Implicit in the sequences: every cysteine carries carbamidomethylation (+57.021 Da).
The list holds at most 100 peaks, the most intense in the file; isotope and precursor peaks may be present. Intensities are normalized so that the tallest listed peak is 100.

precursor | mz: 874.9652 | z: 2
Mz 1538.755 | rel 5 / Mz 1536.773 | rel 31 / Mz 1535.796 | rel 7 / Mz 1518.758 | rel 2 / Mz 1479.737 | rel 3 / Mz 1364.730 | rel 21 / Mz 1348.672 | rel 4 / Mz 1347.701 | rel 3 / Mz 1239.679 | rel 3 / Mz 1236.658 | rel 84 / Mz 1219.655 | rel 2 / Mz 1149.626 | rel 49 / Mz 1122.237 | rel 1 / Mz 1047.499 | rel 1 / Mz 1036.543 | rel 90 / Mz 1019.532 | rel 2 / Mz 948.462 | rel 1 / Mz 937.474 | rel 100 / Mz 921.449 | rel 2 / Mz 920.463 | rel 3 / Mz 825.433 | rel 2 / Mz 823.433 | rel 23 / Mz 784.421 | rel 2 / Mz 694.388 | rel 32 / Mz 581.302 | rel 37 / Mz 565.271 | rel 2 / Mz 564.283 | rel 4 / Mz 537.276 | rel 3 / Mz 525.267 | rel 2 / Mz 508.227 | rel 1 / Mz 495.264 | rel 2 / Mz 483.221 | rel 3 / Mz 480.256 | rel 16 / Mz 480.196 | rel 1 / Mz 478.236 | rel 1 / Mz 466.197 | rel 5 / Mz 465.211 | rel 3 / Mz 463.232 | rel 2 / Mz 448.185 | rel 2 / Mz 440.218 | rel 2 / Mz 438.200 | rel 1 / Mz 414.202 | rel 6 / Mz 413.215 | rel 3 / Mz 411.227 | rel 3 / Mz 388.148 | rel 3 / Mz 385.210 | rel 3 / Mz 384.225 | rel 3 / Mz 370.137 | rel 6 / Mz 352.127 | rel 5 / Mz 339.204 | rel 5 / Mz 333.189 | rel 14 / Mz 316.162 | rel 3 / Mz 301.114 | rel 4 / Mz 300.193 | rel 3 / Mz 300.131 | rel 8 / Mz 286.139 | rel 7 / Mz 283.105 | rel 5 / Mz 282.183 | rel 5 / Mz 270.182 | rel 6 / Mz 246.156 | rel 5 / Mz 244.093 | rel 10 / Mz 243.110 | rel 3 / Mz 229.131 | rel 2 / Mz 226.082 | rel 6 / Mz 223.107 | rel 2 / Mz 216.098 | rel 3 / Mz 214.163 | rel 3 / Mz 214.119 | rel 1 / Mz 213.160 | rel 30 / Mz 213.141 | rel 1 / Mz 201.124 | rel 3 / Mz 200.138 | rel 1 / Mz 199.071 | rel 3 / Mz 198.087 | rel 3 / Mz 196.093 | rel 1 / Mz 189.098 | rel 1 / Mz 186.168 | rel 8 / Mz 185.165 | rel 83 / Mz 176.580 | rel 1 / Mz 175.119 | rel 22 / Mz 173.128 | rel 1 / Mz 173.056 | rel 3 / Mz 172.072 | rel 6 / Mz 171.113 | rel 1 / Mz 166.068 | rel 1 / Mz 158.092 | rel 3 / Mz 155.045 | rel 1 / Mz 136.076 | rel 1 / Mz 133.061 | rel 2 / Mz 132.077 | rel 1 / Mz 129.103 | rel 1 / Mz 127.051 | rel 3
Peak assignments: [(937.474, "y8"), (1036.543, "y9"), (1236.658, "y11"), (185.165, "a2"), (1149.626, "y10"), (581.302, "y5"), (694.388, "y6"), (1536.773, "y14"), (213.160, "b2"), (823.433, "y7"), (175.119, "y1"), (1364.730, "y12"), (480.256, "y4"), (333.189, "y3"), (244.093, "internal N(deam)Q"), (186.168, "a2 iso1"), (286.139, "internal IGN(deam)"), (414.202, "internal IGN(deam)Q"), (270.182, "b3"), (282.183, "internal SLV-H2O"), (246.156, "y2"), (564.283, "y5-NH3"), (301.114, "internal GN(deam)Q"), (1347.701, "y12-NH3"), (316.162, "y3-NH3"), (216.098, "internal QS"), (198.087, "internal QS-H2O"), (201.124, "internal SL"), (214.163, "b2 iso1"), (388.148, "internal GN(deam)QS"), (300.193, "internal SLV"), (173.056, "internal GN(deam)"), (385.210, "b4"), (1479.737, "y13"), (158.092, "y1-NH3"), (1518.758, "y14-H2O"), (463.232, "y4-NH3"), (229.131, "y2-NH3"), (825.433, "y15(2+)"), (171.113, "internal IG"), (214.119, "internal VN"), (173.128, "internal SL-CO")]
Putative peptide: VIGN(deam)QSLVNELTFSAR
Posterior probability: 98%
Next best: none
PTMs: deamidation on N4 | Molecular formula: C76H125N21O26 | Calculated mass: 1747.9105 Da | Precursor mass error: +3.1 ppm | Species: Mus musculus | Neutral mass: 1747.916 Da

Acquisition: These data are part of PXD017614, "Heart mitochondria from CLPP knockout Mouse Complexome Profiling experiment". Material from Mus musculus was analysed. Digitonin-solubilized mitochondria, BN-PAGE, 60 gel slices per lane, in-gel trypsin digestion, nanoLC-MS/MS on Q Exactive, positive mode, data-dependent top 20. Experimental condition: material: heart mitochondria; extract: digitonin, BN-PAGE gel slices. Enzyme: trypsin. Analysis was carried out on Q Exactive. Fragment peaks have been charge-reduced to 1+ wherever their charge could be determined.